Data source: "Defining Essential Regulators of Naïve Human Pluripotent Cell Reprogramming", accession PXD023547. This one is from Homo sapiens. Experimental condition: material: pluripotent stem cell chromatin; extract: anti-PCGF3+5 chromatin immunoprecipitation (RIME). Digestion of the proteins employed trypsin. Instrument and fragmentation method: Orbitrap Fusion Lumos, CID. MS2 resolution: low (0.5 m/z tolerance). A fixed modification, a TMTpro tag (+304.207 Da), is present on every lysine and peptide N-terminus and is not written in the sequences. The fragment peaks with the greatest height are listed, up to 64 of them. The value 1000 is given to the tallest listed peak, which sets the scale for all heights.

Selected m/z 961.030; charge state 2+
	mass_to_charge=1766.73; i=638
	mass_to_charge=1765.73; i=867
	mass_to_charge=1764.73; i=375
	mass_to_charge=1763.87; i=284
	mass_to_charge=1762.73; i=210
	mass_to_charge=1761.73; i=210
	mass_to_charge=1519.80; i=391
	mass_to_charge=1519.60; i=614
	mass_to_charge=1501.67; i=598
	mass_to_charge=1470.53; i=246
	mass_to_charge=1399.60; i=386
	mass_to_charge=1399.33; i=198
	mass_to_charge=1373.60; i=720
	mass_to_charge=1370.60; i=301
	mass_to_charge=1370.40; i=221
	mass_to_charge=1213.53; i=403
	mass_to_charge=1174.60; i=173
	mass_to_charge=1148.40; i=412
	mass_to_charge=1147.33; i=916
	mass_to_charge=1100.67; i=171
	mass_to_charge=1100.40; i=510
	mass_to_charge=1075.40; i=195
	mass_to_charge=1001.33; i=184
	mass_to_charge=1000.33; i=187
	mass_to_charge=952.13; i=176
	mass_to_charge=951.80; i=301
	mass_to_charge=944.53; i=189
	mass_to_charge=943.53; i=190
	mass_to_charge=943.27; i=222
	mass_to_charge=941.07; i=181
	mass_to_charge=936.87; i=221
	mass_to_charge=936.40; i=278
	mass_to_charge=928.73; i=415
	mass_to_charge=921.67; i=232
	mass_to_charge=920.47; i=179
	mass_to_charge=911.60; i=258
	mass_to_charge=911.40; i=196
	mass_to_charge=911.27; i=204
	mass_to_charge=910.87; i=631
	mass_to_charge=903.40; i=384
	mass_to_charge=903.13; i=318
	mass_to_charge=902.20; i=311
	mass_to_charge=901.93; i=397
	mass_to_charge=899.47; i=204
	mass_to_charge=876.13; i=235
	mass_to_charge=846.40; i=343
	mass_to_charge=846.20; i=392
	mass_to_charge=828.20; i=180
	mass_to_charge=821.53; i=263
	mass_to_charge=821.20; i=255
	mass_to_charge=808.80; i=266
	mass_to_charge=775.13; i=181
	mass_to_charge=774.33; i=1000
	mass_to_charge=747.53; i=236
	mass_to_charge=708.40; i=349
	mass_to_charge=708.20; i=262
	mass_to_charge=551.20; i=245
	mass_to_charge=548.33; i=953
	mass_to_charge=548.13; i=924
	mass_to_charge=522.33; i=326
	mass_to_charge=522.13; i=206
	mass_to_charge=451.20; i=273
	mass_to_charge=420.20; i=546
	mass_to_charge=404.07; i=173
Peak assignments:
- y1, 451.20
- y2, 548.33
- y4, 774.33
- y5, 903.40
- y7, 1075.40
- y8, 1174.60
- y10, 1370.60
- y11, 1501.67
- b1, 420.20
- b2, 551.20
- b5, 846.20
- b8, 1147.33
- b10, 1373.60
- b11, 1470.53
- b5-18, 828.20
- b7-18, 1000.33
- precursor-18^2+, 951.80
- b8 isotope, 1148.40
Top candidate: DMPVVTAEPEPK, high, 99%
Mods: only the fixed ones | Backbone bonds with an ion: 8 of 11 | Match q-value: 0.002 | Protein: NK-tumor recognition protein (NKTR, P30414) | Protein's organism: Homo sapiens | Neutral mass: 1920.045 Da | Order not fixed by the main ion series: P3-V4, T6-A7, P9-E10